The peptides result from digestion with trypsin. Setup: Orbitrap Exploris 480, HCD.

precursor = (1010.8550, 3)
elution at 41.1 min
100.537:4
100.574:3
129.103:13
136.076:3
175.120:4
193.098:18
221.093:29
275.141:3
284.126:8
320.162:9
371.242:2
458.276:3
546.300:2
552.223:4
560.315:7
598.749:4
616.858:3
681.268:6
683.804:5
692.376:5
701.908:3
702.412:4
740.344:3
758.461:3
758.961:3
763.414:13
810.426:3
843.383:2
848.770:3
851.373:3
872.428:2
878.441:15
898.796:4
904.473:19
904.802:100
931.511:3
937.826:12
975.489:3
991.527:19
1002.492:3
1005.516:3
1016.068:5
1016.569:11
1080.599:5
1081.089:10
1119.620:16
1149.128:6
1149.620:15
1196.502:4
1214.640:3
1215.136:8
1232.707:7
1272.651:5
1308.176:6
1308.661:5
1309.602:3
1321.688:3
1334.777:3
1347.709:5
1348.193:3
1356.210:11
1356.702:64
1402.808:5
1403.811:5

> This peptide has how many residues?
The peptide has 28 residues.

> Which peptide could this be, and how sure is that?
GYVPADMHEGLSEEIGLIKLDASFSPVR
How sure: secure, 99%

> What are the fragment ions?
136.076: Imm-Y, 175.120: y(1), 193.098: a(2), 221.093: b(2), 284.126: int. PAD, 320.162: b(3), 371.242: y(3), 458.276: y(4), 552.223: int. PADMH, 560.315: y(10)²⁺, 616.858: y(11)²⁺, 681.268: int. PADMHE, 692.376: y(6), 701.908: y(13)²⁺, 702.412: y(13)²⁺ iso1, 763.414: y(7), 843.383: b(16)²⁺, 878.441: y(8), 904.473: y(25)³⁺, 991.527: y(9), 1016.068: y(19)²⁺, 1016.569: y(19)²⁺ iso1, 1119.620: y(10), 1149.128: y(21)²⁺, 1149.620: y(21)²⁺ iso1, 1214.640: y(22)²⁺, 1232.707: y(11), 1402.808: y(13), 1403.811: y(13) iso1